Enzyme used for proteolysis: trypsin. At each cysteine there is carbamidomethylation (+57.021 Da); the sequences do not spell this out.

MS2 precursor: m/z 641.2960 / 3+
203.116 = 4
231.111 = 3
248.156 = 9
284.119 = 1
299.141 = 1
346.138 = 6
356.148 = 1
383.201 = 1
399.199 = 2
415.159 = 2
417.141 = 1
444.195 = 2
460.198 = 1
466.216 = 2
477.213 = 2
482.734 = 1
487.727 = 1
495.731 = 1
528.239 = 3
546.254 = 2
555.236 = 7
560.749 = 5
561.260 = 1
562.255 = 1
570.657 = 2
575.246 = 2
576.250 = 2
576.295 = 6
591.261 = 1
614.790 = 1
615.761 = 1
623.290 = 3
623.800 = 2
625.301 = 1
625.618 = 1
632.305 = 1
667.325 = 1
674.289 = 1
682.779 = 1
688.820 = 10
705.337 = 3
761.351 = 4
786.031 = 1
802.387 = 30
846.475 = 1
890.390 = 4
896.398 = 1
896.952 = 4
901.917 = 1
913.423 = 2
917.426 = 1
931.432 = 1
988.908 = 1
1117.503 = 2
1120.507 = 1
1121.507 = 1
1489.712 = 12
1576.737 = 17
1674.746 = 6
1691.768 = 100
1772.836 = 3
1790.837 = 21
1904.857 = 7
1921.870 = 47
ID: MVDSIMKGEEPEVNDTK
Assignment confidence: secure
Formula: C79H132N20O31S2
Assigned peaks:
- b2, 231.111
- y2, 248.156
- b3, 346.138
- b4-H2O, 415.159
- y4-NH3, 460.198
- y8^2, 466.216
- b9-NH3^2, 487.727
- b5-H2O, 528.239
- b5, 546.254
- int. PEVND, 555.236
- b10^2, 560.749
- y5, 576.295
- y11-NH3^2, 614.790
- y11^2, 623.290
- y12^2, 688.820
- y6, 705.337
- y7, 802.387
- y8-H2O, 913.423
- y8, 931.432
- y10, 1117.503
- b10, 1120.507
- b10 13C, 1121.507
- y13, 1489.712
- y14, 1576.737
- b15, 1674.746
- y15, 1691.768
- y16-H2O, 1772.836
- y16, 1790.837
- prec, 1921.870